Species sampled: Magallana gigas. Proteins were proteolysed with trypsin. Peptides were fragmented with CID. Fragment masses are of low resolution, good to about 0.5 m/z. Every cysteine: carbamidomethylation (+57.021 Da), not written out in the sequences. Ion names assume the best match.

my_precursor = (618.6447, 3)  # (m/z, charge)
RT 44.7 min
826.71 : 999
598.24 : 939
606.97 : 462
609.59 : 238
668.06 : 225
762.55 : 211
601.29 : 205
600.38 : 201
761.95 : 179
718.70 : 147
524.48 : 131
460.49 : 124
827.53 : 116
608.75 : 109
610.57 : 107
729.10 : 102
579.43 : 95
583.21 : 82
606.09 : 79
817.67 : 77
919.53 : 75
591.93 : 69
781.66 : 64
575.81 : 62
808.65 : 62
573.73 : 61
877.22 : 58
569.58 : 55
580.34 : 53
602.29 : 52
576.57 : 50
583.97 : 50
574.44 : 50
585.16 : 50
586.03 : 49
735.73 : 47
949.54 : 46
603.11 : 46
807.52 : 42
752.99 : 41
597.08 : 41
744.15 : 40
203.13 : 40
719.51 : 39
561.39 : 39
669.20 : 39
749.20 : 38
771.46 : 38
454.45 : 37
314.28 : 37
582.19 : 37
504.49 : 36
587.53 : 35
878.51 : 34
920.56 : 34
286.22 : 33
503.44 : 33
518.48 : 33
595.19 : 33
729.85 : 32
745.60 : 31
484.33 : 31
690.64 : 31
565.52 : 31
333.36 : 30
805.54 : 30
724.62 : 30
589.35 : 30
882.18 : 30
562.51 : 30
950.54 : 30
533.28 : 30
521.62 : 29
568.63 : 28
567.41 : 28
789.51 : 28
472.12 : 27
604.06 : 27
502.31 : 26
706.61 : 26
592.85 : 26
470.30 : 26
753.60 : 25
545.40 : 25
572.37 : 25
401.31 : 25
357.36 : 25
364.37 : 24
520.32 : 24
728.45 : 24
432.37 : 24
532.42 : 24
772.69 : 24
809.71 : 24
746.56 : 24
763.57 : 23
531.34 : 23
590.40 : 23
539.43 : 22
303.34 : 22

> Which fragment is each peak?
203.13 is b2 | 460.49 is y8++ | 520.32 is b5 | 524.48 is y9++ | 579.43 is y4 | 606.97 is b6 | 668.06 is y12++ | 718.70 is y13++ | 761.95 is y14++ | 807.52 is b8 | 826.71 is y15++ | 919.53 is y8 | 920.56 is y8 isotope

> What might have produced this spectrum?
TTESTSTVKPSGVFEQR
Confidence: firm

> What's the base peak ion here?
For m/z 826.71, the assignment is y15++: the last 15 residues (ESTSTVKPSGVFEQR), charge 2+.

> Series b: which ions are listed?
b2, b5, b6 and b8.

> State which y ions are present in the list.
y4, y8, y9, y12, y13, y14 and y15.

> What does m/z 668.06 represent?
What appears at m/z 668.06 is y12++, namely the last 12 residues (STVKPSGVFEQR), charge 2+.